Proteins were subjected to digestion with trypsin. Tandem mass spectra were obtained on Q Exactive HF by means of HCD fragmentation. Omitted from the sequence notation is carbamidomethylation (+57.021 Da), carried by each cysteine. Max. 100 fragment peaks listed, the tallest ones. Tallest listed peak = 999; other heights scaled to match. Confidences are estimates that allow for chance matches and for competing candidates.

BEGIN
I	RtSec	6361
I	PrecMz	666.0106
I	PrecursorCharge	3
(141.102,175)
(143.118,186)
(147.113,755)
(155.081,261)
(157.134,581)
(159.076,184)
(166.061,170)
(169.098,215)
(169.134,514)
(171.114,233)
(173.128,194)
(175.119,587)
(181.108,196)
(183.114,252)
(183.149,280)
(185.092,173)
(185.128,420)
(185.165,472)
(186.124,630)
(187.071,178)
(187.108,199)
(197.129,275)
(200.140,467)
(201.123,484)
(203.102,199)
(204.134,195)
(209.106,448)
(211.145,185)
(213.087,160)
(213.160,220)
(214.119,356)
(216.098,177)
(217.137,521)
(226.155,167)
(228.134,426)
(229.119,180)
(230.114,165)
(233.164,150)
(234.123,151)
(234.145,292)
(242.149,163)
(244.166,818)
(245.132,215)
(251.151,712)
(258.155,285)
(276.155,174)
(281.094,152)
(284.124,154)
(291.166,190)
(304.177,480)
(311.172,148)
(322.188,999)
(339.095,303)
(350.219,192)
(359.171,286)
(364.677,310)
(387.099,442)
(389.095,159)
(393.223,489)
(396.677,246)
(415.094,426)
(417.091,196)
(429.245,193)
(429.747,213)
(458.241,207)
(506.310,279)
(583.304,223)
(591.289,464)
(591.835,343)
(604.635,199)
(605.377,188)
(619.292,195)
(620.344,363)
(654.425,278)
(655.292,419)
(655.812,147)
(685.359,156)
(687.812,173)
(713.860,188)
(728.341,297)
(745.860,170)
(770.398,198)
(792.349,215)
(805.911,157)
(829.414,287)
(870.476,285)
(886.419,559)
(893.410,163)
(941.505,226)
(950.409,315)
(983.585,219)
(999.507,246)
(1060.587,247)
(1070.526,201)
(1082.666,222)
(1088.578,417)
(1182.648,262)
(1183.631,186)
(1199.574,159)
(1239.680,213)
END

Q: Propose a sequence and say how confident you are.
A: ALHALVQEALGTHGFEM[Oxidation]R
Confidence in the match: 99%

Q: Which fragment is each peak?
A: a2 157.13, y1 175.12, b2 185.13, int ALG 242.15, y2-CH4SO 258.16, b3-H2O 304.18, b3 322.19, y6-CH4SO^2 364.68, b4 393.22, y6^2 396.68, b5 506.31, y5-CH4SO 591.29, y16^3 604.64, b6 605.38, y5 655.29, y12-NH3^2 687.81, y13-CH4SO^2 713.86, y13^2 745.86, y6 792.35, b16-NH3^2 829.41, y8-CH4SO 886.42, y8 950.41, y9-CH4SO 999.51